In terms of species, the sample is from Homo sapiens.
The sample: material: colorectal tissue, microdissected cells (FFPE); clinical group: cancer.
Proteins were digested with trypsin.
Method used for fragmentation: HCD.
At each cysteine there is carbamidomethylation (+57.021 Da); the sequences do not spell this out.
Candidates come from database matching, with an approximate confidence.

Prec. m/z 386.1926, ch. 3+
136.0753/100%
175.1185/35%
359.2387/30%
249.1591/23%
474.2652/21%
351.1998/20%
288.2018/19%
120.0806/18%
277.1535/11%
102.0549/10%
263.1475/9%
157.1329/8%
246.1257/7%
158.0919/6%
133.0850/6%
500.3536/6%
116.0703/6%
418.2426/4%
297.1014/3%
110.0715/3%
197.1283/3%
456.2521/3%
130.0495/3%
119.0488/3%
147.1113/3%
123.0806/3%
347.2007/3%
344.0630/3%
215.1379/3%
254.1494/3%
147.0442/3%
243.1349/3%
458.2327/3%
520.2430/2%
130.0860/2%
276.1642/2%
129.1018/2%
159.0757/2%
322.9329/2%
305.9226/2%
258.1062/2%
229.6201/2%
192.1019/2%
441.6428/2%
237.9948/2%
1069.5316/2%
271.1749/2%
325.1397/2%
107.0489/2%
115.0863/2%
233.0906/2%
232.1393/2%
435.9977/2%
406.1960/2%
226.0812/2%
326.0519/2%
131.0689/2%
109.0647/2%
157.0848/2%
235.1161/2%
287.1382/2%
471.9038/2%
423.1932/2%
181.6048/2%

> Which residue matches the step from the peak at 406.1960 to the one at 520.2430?
Gap 114.0470: asparagine (N), residue mass 114.0429.

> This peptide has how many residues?
9 residues.

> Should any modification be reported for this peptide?
No, nothing to report.

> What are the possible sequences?
1. YLENYDAIR - 99%

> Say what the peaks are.
102.0549 (immonium E) | 136.0753 (immonium Y) | 158.0919 (y1-NH3+) | 175.1185 (y1+) | 215.1379 (LE-CO internal) | 243.1349 (LE internal) | 249.1591 (a2+) | 271.1749 (y2-NH3+) | 277.1535 (b2+) | 288.2018 (y2+) | 359.2387 (y3+) | 406.1960 (b3+) | 456.2521 (y4-H2O+) | 474.2652 (y4+) | 520.2430 (b4+)

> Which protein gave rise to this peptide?
Ubiquitin carboxyl-terminal hydrolase isozyme L3 (UCHL3, P15374), residues 137 to 145.

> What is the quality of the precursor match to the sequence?
Computed m/z 386.1926, giving -0.1 ppm error.

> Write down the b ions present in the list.
b2, b3 and b4.